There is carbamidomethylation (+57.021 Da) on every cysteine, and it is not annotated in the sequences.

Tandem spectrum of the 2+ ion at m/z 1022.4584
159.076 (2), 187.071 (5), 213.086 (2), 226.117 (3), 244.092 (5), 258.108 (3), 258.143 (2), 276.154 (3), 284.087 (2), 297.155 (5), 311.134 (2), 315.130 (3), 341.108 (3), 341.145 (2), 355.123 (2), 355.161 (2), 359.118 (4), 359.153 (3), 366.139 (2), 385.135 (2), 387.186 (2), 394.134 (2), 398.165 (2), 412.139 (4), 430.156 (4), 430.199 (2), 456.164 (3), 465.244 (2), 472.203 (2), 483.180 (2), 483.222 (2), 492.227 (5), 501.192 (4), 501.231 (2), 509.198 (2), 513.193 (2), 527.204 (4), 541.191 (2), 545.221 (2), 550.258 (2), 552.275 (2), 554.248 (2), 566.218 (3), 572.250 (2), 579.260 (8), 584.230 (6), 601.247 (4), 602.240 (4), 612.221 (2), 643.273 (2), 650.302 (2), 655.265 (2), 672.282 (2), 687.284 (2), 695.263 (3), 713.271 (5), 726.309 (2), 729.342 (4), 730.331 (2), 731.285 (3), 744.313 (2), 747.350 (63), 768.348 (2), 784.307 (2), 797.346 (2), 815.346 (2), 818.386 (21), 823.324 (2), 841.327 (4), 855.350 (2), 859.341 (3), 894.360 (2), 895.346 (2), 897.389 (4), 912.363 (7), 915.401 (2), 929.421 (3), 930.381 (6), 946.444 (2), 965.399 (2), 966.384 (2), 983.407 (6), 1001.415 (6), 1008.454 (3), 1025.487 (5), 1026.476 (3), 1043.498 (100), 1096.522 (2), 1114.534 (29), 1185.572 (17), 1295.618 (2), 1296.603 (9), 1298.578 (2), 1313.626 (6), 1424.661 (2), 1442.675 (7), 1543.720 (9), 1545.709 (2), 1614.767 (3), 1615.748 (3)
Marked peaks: y2 +EK at 276.154; y4 +SE at 492.227; y5 +S at 579.260; y6 +A at 650.302; y7 +P at 747.350; y8 +A at 818.386; y9 +Q at 946.444; y10 +P at 1043.498; y11 +A at 1114.534; y12 +A at 1185.572; y13 +Q at 1313.626; y14 +E at 1442.675; y15 +T at 1543.720; y16 +A at 1614.767; y19++ +GDA at 929.421; b2 +GE at 187.071; b3 +G at 244.092; b4 +D at 359.118; b5 +A at 430.156; b6 +A at 501.192; b7 +T at 602.240; b8 +E at 731.285; b9 +Q at 859.341; b10 +A at 930.381; b11 +A at 1001.415; y2-H2O at 258.143; y3-H2O at 387.186; y7-H2O at 729.342; y10-H2O at 1025.487; y10-NH3 at 1026.476; y11-H2O at 1096.522; y13-H2O at 1295.618; y13-NH3 at 1296.603; y14-H2O at 1424.661; b4-H2O at 341.108; b6-H2O at 483.180; b7-H2O at 584.230; b8-H2O at 713.271; b9-H2O at 841.327; b10-H2O at 912.363; b11-H2O at 983.407; a2 at 159.076; internal PQ at 226.117; internal EQ at 258.108; internal APQ at 297.155; internal GDAA at 315.130; internal TEQ-H2O at 341.145; internal TEQ at 359.153; internal PQAPA at 465.244; internal PASSE at 472.203; internal PQAPAS at 552.275; internal PASSEE at 601.247
Putative peptide: GEGDAATEQAAPQAPASSEEK, confident
Mods: none | Share of listed intensity explained: 80% | Backbone bonds with an ion: 17 of 20 | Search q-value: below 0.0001 | Order not fixed by the main ion series: G1-E2, S18-E19, E20-K21

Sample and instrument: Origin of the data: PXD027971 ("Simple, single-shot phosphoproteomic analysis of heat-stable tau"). Organisms in this study: Macaca mulatta and Rattus norvegicus. Conditions of this sample: material: dorsolateral prefrontal cortex; time: 19.5 years of age; age group: aged, low tau phosphorylation; extract: heat-stable fraction, total lysate (unenriched). Enzymatic digestion was performed using trypsin. Instrument for these spectra: Q Exactive.